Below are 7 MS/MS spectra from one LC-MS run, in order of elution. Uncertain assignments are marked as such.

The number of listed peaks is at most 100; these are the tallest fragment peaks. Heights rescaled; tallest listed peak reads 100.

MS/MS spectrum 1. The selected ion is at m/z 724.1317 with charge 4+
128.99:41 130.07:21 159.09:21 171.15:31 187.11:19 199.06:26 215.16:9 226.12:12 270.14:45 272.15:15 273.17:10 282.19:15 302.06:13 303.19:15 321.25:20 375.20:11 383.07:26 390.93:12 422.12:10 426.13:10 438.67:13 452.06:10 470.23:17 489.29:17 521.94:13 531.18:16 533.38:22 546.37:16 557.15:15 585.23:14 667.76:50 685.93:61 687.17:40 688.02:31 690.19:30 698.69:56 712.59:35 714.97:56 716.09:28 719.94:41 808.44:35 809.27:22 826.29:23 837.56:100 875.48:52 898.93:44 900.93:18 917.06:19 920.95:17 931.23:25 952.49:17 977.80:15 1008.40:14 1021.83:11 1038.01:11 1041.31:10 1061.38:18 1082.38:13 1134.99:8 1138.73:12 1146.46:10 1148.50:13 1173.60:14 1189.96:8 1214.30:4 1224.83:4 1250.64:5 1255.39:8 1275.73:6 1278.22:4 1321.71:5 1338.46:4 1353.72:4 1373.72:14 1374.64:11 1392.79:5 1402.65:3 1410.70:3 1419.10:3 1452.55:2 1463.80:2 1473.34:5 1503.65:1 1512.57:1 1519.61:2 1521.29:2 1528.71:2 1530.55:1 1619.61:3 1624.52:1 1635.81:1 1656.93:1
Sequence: TPALSPQRPLTTQQPQSGTLKEPDSSK with an M+1 precursor
Assignment confidence: likely, 70%
Not ruled out: TPALSPQRPLTTQ[Deamidated]QPQSGTLKEPDSSK, long shot, 15%; none of these, long shot, 15%
Precursor neutral mass: 2892.498 Da (M+1 peak)
Marked peaks, assuming the first: {"128.99": "y1-H2O", "171.15": "a2", "199.06": "b2", "270.14": "b3", "303.19": "y3-H2O", "321.25": "y3", "383.07": "b4", "426.13": "b8++", "470.23": "b5", "531.18": "y10++ or b10++", "533.38": "y5", "808.44": "y22+++", "837.56": "y23+++", "875.48": "y24+++", "898.93": "y25+++", "1021.83": "y19++", "1061.38": "y10", "1148.50": "y11", "1373.72": "y13 or b26++"}

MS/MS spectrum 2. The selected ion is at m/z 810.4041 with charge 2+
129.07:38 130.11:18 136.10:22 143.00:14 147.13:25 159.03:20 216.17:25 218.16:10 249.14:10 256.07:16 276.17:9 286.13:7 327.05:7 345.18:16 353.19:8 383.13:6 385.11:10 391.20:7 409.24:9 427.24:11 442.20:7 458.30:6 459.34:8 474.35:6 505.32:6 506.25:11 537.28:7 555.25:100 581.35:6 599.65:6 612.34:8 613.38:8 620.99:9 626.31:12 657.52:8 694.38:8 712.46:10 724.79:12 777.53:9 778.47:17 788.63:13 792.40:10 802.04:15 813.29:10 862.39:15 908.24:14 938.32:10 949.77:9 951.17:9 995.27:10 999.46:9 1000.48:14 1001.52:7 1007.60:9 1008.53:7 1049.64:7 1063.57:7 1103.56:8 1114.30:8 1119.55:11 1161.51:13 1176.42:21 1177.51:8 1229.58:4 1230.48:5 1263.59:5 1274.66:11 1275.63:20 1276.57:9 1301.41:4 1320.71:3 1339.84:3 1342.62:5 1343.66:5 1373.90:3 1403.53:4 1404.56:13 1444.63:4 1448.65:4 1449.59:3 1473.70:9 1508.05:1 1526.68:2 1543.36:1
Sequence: SKEVGQ[Deamidated]QLQDDLMK
Assignment confidence: likely, 75%
Not ruled out: SKEVGQQ[Deamidated]LQDDLMK, long shot, 20%
Precursor neutral mass: 1618.794 Da
Marked peaks, assuming the first: {"129.07": "y1-H2O", "147.13": "y1", "216.17": "b2", "327.05": "b3-H2O", "345.18": "b3", "391.20": "y3", "427.24": "b4-NH3", "506.25": "y4", "612.34": "b6-H2O", "862.39": "y7", "999.46": "b9", "1119.55": "y9", "1176.42": "y10", "1177.51": "y10 isotope", "1229.58": "b11", "1275.63": "y11", "1276.57": "y11 isotope", "1342.62": "b12", "1404.56": "y12", "1473.70": "b13"}

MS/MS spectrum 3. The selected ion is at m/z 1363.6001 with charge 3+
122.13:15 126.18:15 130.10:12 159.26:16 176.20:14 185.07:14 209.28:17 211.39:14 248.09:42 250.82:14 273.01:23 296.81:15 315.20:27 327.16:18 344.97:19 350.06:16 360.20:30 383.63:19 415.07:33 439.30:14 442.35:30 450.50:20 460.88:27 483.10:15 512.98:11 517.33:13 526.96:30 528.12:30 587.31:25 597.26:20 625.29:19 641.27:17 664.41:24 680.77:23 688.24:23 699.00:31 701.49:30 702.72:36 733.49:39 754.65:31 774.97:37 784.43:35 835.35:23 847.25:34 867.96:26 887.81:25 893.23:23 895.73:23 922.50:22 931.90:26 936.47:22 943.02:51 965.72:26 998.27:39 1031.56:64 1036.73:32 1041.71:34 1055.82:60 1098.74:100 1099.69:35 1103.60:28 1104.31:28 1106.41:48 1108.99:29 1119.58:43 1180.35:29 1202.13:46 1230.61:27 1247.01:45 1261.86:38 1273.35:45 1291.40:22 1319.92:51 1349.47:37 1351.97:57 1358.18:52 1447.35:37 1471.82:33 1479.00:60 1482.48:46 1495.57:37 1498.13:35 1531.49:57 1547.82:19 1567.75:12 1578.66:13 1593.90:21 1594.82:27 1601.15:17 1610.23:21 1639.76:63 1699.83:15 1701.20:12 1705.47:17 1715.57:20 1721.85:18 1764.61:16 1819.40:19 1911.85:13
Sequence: not identified
Precursor neutral mass: 4087.778 Da

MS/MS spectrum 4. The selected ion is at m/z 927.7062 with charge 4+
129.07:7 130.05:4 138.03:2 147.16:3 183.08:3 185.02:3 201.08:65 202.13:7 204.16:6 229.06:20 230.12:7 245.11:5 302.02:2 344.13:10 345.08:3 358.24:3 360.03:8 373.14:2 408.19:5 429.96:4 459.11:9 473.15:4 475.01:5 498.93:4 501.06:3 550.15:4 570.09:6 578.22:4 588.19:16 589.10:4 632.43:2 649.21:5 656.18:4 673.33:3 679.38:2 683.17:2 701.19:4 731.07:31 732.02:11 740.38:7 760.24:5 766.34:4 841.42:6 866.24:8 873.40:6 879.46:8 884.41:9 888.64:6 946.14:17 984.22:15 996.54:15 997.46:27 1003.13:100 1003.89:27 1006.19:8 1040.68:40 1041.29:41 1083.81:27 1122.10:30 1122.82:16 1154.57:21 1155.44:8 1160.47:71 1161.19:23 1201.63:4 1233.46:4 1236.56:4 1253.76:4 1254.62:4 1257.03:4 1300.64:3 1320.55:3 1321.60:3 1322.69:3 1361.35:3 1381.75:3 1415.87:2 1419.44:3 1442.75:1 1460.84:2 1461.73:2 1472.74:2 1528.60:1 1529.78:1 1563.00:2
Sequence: DLDDELGNSNLSRPQYHSHFQKEPLHLQGFGK with an M+1 precursor
Assignment confidence: very likely, 90%
Not ruled out: DLDDELGN[Deamidated]SNLSRPQYHSHFQKEPLHLQGFGK, long shot, 5%
Chemical formula: C163H244N48O52
Theoretical neutral mass: 3705.7924 Da
Share of listed intensity explained: 56%
Precursor neutral mass: 3706.796 Da (M+1 peak)
Marked peaks, assuming the first: {"129.07": "y1-H2O", "147.16": "y1", "201.08": "a2", "204.16": "y2", "229.06": "b2", "344.13": "b3", "408.19": "y4", "459.11": "b4", "498.93": "y9++", "570.09": "b5-H2O", "588.19": "b5", "589.10": "b5 isotope", "649.21": "y6", "673.33": "a6", "683.17": "b6-H2O", "701.19": "b6", "740.38": "b7-H2O", "984.22": "y25+++", "996.54": "y9", "1003.13": "y26+++", "1040.68": "y27+++", "1083.81": "y28+++", "1122.10": "y29+++", "1154.57": "b20-H2O++ or y30-H2O+++", "1160.47": "y30+++", "1253.76": "y11", "1381.75": "y12"}

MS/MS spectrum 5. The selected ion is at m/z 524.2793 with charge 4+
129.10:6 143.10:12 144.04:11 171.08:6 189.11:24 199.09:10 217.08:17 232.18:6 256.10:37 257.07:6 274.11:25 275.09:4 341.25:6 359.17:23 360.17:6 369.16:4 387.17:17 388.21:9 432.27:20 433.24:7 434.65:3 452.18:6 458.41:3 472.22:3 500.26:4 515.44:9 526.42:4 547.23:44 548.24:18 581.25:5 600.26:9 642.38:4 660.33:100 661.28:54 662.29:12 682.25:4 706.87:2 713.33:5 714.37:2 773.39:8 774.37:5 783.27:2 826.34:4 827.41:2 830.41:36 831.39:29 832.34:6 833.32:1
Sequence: M[Oxidation]N[Deamidated]LGDGLKLETELLDGKTK with an M+2 precursor
Assignment confidence: likely, 65%
Not ruled out: M[Oxidation]NLGDGLKLETELLDGKTK with an M+3 precursor, long shot, 20%; none of these, long shot, 15%
Precursor neutral mass: 2093.088 Da (M+2 peak)
Marked peaks, assuming the first: {"129.10": "y1-H2O", "217.08": "y4++ or b4++", "359.17": "y3-NH3 or b3-NH3", "452.18": "y8++", "830.41": "y15++ or b15++"}

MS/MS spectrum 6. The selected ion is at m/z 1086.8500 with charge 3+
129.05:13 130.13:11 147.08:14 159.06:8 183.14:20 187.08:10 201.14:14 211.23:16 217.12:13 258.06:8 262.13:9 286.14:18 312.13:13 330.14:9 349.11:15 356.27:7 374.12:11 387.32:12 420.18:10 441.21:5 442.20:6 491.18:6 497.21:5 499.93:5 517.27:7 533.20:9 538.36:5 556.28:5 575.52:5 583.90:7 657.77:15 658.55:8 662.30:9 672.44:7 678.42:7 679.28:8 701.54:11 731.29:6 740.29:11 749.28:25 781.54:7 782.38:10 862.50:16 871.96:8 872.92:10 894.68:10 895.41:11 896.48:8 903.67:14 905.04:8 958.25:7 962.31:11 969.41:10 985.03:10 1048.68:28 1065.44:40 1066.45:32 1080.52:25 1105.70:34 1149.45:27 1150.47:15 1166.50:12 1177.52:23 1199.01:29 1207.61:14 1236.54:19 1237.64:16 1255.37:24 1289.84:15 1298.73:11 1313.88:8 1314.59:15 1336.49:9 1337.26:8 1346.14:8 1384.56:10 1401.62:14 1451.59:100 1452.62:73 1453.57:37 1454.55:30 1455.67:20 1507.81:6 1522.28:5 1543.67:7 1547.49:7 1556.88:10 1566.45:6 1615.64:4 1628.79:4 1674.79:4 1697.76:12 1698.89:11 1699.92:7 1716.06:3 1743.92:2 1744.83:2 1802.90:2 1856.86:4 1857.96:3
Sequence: LMEVEQDQ[Deamidated]RITAEEAISHEWISGNAASDK
Assignment confidence: long shot, 30%
Not ruled out: LMEVEQDQRITAEEAISHEWISGNAASDK with an M+1 precursor, long shot, 10%; none of these, toss-up, 60%
Precursor neutral mass: 3257.528 Da
Marked peaks, assuming the first: {"129.05": "y1-H2O", "147.08": "y1", "159.06": "imm W", "217.12": "a2", "262.13": "y2", "349.11": "y3", "356.27": "b3-H2O", "374.12": "b3", "420.18": "y4", "491.18": "y5", "657.77": "y12++", "662.30": "y7", "701.54": "y13++", "731.29": "y8-H2O", "749.28": "y8", "862.50": "y9", "872.92": "b15++", "958.25": "y18++", "1065.44": "y20++", "1105.70": "b19++", "1177.52": "y11", "1207.61": "y22++", "1314.59": "y12", "1384.56": "y13-NH3 or b24++", "1401.62": "y13", "1507.81": "y27++", "1556.88": "b28++", "1697.76": "y16-NH3", "1698.89": "y16-NH3 isotope"}

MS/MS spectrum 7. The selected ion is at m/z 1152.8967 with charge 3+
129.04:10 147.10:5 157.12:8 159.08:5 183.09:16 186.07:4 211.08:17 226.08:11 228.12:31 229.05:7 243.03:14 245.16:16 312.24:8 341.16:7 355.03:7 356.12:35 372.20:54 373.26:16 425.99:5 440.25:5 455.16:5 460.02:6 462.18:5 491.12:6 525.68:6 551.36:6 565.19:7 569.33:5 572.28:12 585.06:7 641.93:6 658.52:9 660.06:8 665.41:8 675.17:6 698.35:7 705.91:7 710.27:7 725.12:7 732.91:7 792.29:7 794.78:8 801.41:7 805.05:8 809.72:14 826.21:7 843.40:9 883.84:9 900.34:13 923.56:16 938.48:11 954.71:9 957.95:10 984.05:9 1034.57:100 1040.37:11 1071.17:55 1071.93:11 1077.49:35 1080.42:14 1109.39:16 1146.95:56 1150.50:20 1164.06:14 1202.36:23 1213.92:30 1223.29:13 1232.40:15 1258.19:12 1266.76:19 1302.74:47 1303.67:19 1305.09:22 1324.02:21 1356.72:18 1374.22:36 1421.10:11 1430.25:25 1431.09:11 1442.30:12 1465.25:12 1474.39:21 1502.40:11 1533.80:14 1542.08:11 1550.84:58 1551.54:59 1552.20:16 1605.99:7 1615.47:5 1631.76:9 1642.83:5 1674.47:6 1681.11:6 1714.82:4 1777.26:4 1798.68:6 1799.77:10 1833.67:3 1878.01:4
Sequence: LNQPGSIVDEGEHSFGRQSDPFTNVTASLPQK with an M+1 precursor
Assignment confidence: very likely, 90%
Not ruled out: none in contention
Chemical formula: C149H231N43O52
Theoretical neutral mass: 3454.6753 Da
Share of listed intensity explained: 48%
Precursor neutral mass: 3455.668 Da (M+1 peak)
Marked peaks: {"129.04": "y1-H2O", "147.10": "y1", "211.08": "b2-NH3", "228.12": "b2", "356.12": "b3", "372.20": "y3", "373.26": "y3 isotope", "569.33": "a6", "572.28": "y5", "710.27": "b7", "792.29": "b8-NH3", "843.40": "y8", "923.56": "y17++", "938.48": "b26+++", "1034.57": "y29+++", "1040.37": "y19++ or y10-H2O", "1077.49": "b20++", "1109.39": "y20++", "1146.95": "precursor-H2O+++", "1202.36": "y22++", "1266.76": "y23++", "1302.74": "y12", "1303.67": "y12 isotope", "1324.02": "y24++", "1356.72": "b25++", "1430.25": "y26++", "1502.40": "y28++", "1533.80": "b29-H2O++", "1550.84": "y29++", "1605.99": "y30-H2O++"}

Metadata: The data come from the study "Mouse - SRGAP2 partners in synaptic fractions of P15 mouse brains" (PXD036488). Biological source: Mus musculus. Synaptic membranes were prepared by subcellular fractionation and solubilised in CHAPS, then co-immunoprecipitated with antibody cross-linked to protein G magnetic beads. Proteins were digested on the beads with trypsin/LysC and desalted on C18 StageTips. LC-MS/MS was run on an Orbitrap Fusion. The sample: strain: Swiss; material: brain synaptic membrane fraction; time: postnatal day 15; extract: co-immunoprecipitation, on-bead tryptic digest. Enzyme: trypsin. Run on Orbitrap Fusion, fragmented with HCD. Fragment tolerance: 0.5 m/z.